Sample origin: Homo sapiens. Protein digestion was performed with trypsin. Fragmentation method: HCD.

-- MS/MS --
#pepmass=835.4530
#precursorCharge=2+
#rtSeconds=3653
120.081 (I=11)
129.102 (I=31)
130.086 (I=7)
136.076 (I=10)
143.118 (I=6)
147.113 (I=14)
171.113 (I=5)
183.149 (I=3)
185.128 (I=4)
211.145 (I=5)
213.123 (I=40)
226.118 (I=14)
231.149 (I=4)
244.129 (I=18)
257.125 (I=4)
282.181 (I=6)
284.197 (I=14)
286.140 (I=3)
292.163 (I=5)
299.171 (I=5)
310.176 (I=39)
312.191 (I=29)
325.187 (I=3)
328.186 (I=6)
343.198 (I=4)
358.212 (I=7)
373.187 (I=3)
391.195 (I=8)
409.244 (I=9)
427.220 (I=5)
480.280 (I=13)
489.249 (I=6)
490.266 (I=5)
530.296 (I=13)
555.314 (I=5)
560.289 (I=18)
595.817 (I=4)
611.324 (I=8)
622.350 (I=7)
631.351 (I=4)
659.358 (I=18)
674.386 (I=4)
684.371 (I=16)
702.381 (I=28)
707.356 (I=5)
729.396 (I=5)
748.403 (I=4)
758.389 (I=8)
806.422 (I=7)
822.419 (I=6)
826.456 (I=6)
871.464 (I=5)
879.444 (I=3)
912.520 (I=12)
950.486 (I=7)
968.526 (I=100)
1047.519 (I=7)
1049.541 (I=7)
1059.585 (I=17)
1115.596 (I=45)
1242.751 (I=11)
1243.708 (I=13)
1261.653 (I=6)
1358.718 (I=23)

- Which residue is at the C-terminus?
  Lysine (K).

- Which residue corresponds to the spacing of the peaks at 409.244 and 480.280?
  Observed difference: 71.036. Matching residue: alanine (A). Residue mass: 71.037.

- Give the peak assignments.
  immonium F	120.081
y1-18	129.102
y1-17	130.086
immonium Y	136.076
internal AV-28	143.118
y1	147.113
internal AV	171.113
internal PL-28	183.149
a2	185.128
internal PL	211.145
b2	213.123
internal DK	244.129
a3	284.197
y2-18	292.163
y2	310.176
b3	312.191
internal LVD	328.186
internal VDK	343.198
internal FPL	358.212
internal DKF	391.195
y3	409.244
b4	427.220
y4	480.280
internal PLFM	489.249
internal VDKF	490.266
b9^2	530.296
b5	555.314
internal PLFMA	560.289
b10^2	595.817
y5	611.324
y10^2	622.350
internal PLFMAV	659.358
a6	674.386
b6-18	684.371
b6	702.381
y12^2	729.396
y6	758.389
precursor-18^2	826.456
b8	912.520
y8	968.526
b9	1059.585
y9	1115.596
b11	1261.653
y11	1358.718

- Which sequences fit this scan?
  1) (+42.01)-GLVDKFPLFMAVYK	0.99

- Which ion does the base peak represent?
  The ion y8 gives the peak at m/z 968.526; it corresponds to the last 8 residues (PLFMAVYK), charge 1+.

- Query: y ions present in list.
  y1, y2, y3, y4, y5, y6, y8, y9, y10, y11 and y12.

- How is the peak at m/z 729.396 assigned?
  Peak at m/z 729.396, assigned y12^2: the last 12 residues (VDKFPLFMAVYK), charge 2+.